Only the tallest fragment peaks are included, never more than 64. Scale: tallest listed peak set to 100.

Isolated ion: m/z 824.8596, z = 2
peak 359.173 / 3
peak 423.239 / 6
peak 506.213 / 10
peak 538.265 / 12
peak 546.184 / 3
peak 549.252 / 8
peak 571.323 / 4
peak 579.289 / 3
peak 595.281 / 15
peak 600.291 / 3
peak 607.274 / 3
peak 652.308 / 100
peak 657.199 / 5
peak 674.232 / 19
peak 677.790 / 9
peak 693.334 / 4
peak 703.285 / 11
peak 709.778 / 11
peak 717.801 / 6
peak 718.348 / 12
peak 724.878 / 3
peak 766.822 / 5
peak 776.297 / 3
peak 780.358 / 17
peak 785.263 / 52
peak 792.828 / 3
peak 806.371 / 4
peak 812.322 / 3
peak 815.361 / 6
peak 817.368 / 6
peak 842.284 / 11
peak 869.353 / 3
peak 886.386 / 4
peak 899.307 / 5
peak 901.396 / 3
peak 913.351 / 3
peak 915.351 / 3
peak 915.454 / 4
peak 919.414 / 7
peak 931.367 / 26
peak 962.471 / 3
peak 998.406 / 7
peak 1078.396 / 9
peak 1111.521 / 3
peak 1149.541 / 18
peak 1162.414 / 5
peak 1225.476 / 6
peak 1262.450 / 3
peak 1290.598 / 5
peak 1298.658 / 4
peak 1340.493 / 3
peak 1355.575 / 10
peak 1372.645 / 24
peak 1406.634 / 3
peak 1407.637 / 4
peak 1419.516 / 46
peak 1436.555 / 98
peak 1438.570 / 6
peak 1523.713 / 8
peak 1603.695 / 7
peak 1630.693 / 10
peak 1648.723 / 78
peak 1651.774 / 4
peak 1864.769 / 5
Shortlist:
1. VIPNFM[Oxidation]C[Trioxidation]QGGDFTR: 90%
Modifications: oxidation on M6 and trioxidation on C7; Monoisotopic mass: 1647.7021 Da; Mass error: +1.5 ppm; Explained intensity: 55%; Bonds covered: 9 of 13; Neutral mass: 1647.705 Da; Order not shown by the fragments: V1-I2, P3-N4, F12-R14
What each peak is: 423.239 [y3 +FTR], 538.265 [y4 +D], 595.281 [y5 +G], 652.308 [y6 +G], 780.358 [y7 +Q], 931.367 [y8 +C[Trioxidation]], 1078.396 [y9 +M[Oxidation]], 1225.476 [y10 +F], 1436.555 [y12 +PN], 571.323 [b5], 718.348 [b6 +M[Oxidation]], 869.353 [b7 +C[Trioxidation]], 913.351 [y8-H2O], 1419.516 [y12-NH3], 709.778 [y12-H2O++], 766.822 [y13-NH3++], 359.173 [PNF internal], 657.199 [PNFM[Oxidation]C[Trioxidation] internal], 785.263 [PNFM[Oxidation]C[Trioxidation]Q internal]

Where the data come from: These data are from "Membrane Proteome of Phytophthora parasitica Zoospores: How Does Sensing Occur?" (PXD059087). Taxon: Phytophthora nicotianae. The sample: material: zoospore flagella membrane fraction; time: zoospore stage; medium: V8 liquid medium, then 2% water agar for 7 days, zoospores released in water; extract: membrane-enriched (Mem-PER), SDS-PAGE gel band in-gel tryptic digest. The peptides come from proteins digested with trypsin. Instrument for these spectra: timsTOF Pro.